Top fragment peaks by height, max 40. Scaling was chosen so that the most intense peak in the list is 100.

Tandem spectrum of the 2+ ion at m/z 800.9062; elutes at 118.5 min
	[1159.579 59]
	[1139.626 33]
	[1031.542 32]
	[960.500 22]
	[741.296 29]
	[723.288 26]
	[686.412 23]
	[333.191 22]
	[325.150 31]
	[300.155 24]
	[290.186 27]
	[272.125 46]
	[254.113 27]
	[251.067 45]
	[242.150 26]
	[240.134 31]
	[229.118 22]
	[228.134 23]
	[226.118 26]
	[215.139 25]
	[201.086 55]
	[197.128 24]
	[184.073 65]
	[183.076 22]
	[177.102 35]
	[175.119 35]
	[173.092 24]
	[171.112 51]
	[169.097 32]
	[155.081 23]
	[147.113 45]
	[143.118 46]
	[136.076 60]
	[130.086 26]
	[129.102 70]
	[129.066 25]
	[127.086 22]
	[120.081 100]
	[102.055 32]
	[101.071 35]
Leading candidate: EAAAVDEAVDAVEALK, probability 90%
Formula: C68H113N17O27
Cleavages seen: 4 of 15
Protein match: glutathione transferase (D9Q98_006413, A0A9D4TK61)
Protein positions: 84-99
Organism: Chlorella vulgaris
Assignments: 147.113: y1 | 1159.579: y11 | 201.086: b2 | 272.125: b3 | 129.102: y1-H2O | 130.086: y1-NH3 | 183.076: b2-H2O | 254.113: b3-H2O | 325.150: b4-H2O | 102.055: a1 | 173.092: a2 | 242.150: internal AAV | 300.155: internal EAV

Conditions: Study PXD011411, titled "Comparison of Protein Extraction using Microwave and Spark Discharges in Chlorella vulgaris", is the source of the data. The sample was sourced from Chlorella vulgaris. Recorded for this sample: material: whole cells; treatment: spark discharge; extract: pellet; time: directly processed. Proteolytic enzyme: trypsin. Instrument = Q Exactive; fragmentation = HCD.